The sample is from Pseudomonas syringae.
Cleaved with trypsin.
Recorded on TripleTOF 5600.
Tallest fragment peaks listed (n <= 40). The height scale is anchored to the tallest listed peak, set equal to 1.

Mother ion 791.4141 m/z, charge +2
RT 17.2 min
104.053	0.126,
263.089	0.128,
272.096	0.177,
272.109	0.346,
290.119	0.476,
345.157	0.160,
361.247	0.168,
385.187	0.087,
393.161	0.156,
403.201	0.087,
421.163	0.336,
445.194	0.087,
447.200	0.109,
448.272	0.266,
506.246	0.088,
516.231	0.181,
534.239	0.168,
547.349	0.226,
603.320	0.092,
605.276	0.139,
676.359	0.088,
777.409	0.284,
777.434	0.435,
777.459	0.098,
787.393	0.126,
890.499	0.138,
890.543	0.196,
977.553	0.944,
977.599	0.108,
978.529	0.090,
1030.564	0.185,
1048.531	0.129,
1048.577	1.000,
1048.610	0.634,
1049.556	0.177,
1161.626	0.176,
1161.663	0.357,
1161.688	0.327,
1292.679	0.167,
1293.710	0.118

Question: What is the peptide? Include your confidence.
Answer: ASMMIASLTEVSTLK [99%]

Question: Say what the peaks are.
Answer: imm(M) at 104.05; int(MM) at 263.09; b3-H2O at 272.11; b3 at 290.12; y3 at 361.25; a4 at 393.16; int(MIAS) at 403.20; b4 at 421.16; y4 at 448.27; a5 at 506.25; b5-H2O at 516.23; b5 at 534.24; y5 at 547.35; b6 at 605.28; y7 at 777.43; b8-H2O at 787.39; y9 at 977.55; y10-H2O at 1030.56; y10 at 1048.58; y11 at 1161.66

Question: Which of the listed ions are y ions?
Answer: y3, y4, y5, y7, y9, y10 and y11.

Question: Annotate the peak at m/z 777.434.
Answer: m/z 777.434 corresponds to y7, i.e. the last 7 residues (TEVSTLK), charge 1+.

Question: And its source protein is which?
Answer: DUF3108 domain-containing protein (YA0595_06755, A0AAW4DSW0), residues 60 to 74 (other genes whose proteins hold it: 7).

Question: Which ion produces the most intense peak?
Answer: For m/z 1048.577, the assignment is y10: the last 10 residues (ASLTEVSTLK), charge 1+.